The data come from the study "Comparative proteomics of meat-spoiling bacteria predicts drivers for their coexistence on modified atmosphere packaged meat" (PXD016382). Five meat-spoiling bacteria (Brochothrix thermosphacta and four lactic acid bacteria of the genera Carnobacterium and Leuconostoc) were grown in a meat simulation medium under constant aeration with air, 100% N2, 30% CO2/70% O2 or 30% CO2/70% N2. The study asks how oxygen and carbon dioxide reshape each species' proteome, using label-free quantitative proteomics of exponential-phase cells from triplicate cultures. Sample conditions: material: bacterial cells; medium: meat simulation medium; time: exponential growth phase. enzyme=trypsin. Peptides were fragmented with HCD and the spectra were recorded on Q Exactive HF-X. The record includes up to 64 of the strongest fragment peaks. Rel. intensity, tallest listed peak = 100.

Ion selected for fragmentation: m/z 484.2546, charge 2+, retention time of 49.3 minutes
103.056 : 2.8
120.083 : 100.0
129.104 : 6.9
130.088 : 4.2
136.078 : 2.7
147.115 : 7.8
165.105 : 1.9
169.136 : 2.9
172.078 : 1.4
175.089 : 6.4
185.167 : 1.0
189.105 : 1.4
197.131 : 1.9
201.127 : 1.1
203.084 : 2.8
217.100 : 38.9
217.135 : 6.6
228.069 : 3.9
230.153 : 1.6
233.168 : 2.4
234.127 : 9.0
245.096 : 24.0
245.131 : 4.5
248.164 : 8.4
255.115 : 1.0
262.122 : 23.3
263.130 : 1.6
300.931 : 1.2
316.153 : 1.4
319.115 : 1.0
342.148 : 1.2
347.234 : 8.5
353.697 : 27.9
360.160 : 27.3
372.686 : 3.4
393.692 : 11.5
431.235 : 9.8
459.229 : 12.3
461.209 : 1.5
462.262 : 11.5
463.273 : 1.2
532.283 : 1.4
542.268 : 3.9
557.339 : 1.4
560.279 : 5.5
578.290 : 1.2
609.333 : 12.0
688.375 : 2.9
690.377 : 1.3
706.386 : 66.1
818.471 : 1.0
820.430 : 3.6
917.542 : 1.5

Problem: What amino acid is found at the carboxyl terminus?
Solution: Lysine, i.e. K.

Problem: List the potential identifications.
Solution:
1. FNPFDVTK (99%)

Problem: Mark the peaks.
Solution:
immonium F	120.083
y(1)-H2O	129.104
y(1)-NH3	130.088
y(1)	147.115
internal-VT	201.127
internal-PF-CO	217.135
y(2)-H2O	230.153
a(2)	234.127
b(2)-NH3	245.096
internal-PF	245.131
y(2)	248.164
b(2)	262.122
internal-DVT	316.153
b(3)-NH3	342.148
y(3)	347.234
y(6)^2+	353.697
internal-PFD	360.160
internal-PFDV	459.229
y(4)	462.262
internal-PFDVT	560.279
y(5)	609.333
y(6)-H2O	688.375
y(6)	706.386
y(7)	820.430